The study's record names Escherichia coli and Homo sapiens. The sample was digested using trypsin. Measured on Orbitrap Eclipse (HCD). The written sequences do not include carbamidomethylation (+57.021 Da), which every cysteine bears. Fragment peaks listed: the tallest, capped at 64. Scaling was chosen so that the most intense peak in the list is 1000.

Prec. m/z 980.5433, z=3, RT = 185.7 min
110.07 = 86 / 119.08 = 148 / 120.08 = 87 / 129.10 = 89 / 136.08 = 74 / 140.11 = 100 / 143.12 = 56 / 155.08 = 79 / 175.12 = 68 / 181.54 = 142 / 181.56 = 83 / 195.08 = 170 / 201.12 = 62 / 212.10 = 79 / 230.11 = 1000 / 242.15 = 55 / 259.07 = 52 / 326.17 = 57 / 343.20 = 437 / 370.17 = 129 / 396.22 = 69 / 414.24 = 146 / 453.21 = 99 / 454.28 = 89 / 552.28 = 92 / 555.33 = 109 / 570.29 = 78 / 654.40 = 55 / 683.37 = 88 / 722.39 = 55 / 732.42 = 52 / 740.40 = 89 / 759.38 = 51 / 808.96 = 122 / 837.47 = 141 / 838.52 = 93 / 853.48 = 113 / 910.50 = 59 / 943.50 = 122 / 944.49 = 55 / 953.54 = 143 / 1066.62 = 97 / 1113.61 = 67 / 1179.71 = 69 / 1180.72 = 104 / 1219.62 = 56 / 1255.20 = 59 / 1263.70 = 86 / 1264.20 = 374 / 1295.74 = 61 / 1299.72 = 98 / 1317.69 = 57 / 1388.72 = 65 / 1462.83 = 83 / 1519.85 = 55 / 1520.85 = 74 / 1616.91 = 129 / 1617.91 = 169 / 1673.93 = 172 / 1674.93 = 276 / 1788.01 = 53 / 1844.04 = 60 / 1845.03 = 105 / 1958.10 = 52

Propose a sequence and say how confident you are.
TQIAPGSQTVLGIGPGPADLIDK[Propionyl]VTGHLK [0.90]

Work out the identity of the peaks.
  110.07 immonium H
  129.10 y1-H2O
  155.08 internal-PG
  201.12 internal-TV
  212.10 b2-H2O
  230.11 b2
  242.15 internal-QI
  326.17 b3-NH3
  343.20 b3
  370.17 internal-PGSQ
  396.22 b4-H2O
  414.24 b4
  454.28 y4
  555.33 y5
  570.29 internal-PGSQTV
  654.40 y6
  808.96 y15++
  837.47 y16++
  838.52 y7
  953.54 y8
  1066.62 y9
  1179.71 y10
  1255.20 y25-NH3++
  1263.70 y25++
  1462.83 y13
  1519.85 y14
  1520.85 y14 13C
  1616.91 y15
  1617.91 y15 13C
  1673.93 y16
  1674.93 y16 13C
  1844.04 y18
  1845.03 y18 13C

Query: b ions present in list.
b2, b3 and b4.